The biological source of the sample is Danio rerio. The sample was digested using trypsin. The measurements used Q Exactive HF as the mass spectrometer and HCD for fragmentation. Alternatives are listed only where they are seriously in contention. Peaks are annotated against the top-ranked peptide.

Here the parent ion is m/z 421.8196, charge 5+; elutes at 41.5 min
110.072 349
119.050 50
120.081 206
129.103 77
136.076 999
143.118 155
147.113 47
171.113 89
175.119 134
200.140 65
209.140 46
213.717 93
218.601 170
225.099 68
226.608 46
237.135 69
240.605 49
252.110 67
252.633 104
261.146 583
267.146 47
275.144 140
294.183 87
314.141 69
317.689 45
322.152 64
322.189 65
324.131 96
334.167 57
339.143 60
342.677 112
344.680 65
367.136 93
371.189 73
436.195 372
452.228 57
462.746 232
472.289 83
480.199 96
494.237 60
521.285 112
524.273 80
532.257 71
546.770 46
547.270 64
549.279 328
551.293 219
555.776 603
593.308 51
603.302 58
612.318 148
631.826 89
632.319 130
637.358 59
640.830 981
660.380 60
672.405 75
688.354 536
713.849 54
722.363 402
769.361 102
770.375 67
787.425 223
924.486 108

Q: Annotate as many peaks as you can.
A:
m/z 175.119: y1 +R
m/z 322.189: y2 +F
m/z 551.293: y4 +QT
m/z 688.354: y5 +H
m/z 344.680: y5++
m/z 787.425: y6 +V
m/z 924.486: y7 +H
m/z 462.746: y7++
m/z 555.776: y9++ +GE
m/z 612.318: y10++ +L
m/z 640.830: y11++ +G
m/z 722.363: y12++ +Y
m/z 603.302: y15+++ +HNI
m/z 632.319: y16+++ +S
m/z 549.279: b5
m/z 275.144: b5++
m/z 267.146: y4-H2O++
m/z 546.770: y9-H2O++
m/z 547.270: y9-NH3++
m/z 631.826: y11-H2O++
m/z 713.849: y12-NH3++
m/z 532.257: b5-NH3
m/z 521.285: a5
m/z 143.118: int. GL-CO
m/z 171.113: int. GL
m/z 209.140: int. HV-CO
m/z 225.099: int. SH
m/z 237.135: int. HV
m/z 252.110: int. HN
m/z 322.152: int. PSH
m/z 324.131: int. GEH
m/z 339.143: int. SHN
m/z 436.195: int. PSHN
m/z 452.228: int. SHNI
m/z 110.072: imm H
m/z 120.081: imm F
m/z 136.076: imm Y

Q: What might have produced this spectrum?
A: LPSHNIYGLGEHVHQTFR, probability 0.99

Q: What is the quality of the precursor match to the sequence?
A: Since the calculated m/z is 421.8193, the error works out to +0.6 ppm.

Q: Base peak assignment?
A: The ion observed at m/z 136.076 is imm Y. It represents the immonium ion of tyrosine.